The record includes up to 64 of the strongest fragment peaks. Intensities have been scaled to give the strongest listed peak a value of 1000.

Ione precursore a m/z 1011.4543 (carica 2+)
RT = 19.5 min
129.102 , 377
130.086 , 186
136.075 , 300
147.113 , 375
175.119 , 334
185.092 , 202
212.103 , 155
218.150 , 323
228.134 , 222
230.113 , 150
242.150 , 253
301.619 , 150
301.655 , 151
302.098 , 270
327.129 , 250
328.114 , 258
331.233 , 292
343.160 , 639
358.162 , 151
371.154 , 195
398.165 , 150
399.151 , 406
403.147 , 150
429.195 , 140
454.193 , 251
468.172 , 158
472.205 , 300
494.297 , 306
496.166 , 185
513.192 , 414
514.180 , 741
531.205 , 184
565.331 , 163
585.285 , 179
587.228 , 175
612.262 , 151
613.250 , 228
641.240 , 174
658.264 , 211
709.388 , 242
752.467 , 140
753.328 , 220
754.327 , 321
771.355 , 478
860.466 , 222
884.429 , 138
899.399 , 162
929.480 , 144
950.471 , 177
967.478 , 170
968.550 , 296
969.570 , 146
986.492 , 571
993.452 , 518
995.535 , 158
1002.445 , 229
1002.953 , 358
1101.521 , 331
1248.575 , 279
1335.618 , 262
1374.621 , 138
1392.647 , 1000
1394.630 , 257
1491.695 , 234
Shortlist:
1) QTDADVGSFDGGYGSAYLAK - 99%
Modifications: none
Monoisotopic mass: 2020.9014 Da
Backbone bonds with an ion: 13 of 19
Assigned peaks: 129.102 (y1-18), 130.086 (y1-17), 136.075 (imm(Y)), 147.113 (y1), 212.103 (b2-18), 218.150 (y2), 230.113 (b2), 302.098 (int DAD), 327.129 (b3-18), 328.114 (b3-17), 331.233 (y3), 343.160 (int ADVG), 398.165 (b4-18), 399.151 (b4-17), 403.147 (int TDAD), 494.297 (y4), 513.192 (b5-18), 514.180 (b5-17), 531.205 (b5), 565.331 (y5), 612.262 (b6-18), 613.250 (b6-17), 709.388 (y7), 929.480 (y9), 986.492 (y10), 1002.445 (p-18^2), 1002.953 (p-17^2), 1101.521 (y11), 1335.618 (y13), 1374.621 (y14-18), 1392.647 (y14), 1491.695 (y15)

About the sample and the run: The digestion used trypsin. Peptides were fragmented with HCD and the spectra were recorded on Q Exactive HF.